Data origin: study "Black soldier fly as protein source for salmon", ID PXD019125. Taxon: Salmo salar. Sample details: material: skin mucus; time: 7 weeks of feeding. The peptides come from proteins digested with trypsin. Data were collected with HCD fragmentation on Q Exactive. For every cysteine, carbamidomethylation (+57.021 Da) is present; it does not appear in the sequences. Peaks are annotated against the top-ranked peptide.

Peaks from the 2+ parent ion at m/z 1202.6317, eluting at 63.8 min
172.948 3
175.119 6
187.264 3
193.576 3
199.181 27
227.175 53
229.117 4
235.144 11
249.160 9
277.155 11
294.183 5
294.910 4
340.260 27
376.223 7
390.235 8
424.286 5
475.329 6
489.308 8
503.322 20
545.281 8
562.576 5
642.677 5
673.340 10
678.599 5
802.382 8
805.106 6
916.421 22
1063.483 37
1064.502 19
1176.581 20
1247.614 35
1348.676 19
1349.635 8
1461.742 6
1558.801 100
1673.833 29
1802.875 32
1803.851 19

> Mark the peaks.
[(1558.80, "y13"), (227.18, "b2"), (1063.48, "y8"), (1247.61, "y10"), (1802.88, "y15"), (1673.83, "y14"), (340.26, "b3"), (199.18, "a2"), (916.42, "y7"), (1176.58, "y9"), (503.32, "b4"), (1348.68, "y11"), (277.16, "internal-LY"), (673.34, "y5"), (249.16, "internal-LY-CO"), (545.28, "y4"), (489.31, "internal-ILYV"), (802.38, "y6"), (376.22, "internal-LYV"), (175.12, "y1"), (475.33, "a4"), (1461.74, "y12"), (229.12, "internal-VE")]

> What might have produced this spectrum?
  IILYVEDPLTALFNEQNQQR (almost certain, 99%)

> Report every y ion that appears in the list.
y1, y4, y5, y6, y7, y8, y9, y10, y11, y12, y13, y14 and y15.

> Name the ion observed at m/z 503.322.
m/z 503.322 is labelled b4, which refers to the first 4 residues (IILY), charge 1+.

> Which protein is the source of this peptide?
Tissue factor (f3a, A0A1S3NBI6), residues 148 to 167.